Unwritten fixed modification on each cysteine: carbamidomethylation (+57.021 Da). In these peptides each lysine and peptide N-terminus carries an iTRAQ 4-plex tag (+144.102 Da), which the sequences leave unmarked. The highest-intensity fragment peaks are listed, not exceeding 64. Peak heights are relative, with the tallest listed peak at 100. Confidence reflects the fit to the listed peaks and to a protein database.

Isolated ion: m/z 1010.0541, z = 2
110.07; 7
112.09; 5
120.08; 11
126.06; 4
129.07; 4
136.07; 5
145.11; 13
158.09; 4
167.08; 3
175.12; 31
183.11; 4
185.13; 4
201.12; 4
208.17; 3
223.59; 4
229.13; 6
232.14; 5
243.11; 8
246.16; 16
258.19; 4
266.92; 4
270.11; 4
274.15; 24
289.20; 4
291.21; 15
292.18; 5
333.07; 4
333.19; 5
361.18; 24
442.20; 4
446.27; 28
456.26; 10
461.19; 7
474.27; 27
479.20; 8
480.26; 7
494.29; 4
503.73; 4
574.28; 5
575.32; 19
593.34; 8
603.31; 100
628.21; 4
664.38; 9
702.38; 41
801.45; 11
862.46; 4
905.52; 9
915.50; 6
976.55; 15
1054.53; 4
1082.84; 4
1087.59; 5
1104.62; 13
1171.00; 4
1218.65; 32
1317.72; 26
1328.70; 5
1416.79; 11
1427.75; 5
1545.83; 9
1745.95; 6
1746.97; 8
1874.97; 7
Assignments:
175.12: y1 +R
246.16: y2 +A
480.26: y4 +SF
593.34: y5 +L
664.38: y6 +A
905.52: y8 +QL
976.55: y9 +A
1104.62: y10 +Q
1218.65: y11 +N
1317.72: y12 +V
1416.79: y13 +V
1545.83: y14 +E
1745.95: y16 +SL
274.15: b1 +E
361.18: b2 +S
474.27: b3 +L
603.31: b4 +E
702.38: b5 +V
801.45: b6 +V
158.09: y1-NH3
229.13: y2-NH3
1087.59: y10-NH3
456.26: b3-H2O
333.19: a2
446.27: a3
575.32: a4
183.11: SL-H2O internal
185.13: LA internal
201.12: SL internal
243.11: NQ internal
442.20: NQAQ internal
112.09: imm R-NH3
120.08: imm F
145.11: cleaved tag
1746.97: y16 isotope
Call: ESLEVVNQAQLALSFAR
How sure: 99%
Formula: C86[13C]3H147N24[15N]O28
Calculated monoisotopic mass: 2018.0918 Da
Explained intensity: 79%
Cleavages seen: 14 of 16
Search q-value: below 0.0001
Protein's organism: Mus musculus
Measured neutral mass: 2018.094 Da
Order not shown by the fragments: Q10-L11, S14-F15

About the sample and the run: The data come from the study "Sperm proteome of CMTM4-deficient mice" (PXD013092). Sample from Mus musculus. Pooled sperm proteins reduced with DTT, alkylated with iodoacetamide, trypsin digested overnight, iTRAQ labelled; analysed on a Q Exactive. Recorded for this sample: material: sperm; itraq mix: Cmtm4 knockout and wild type. The digest was prepared with trypsin. The mass spectrometer was Q Exactive.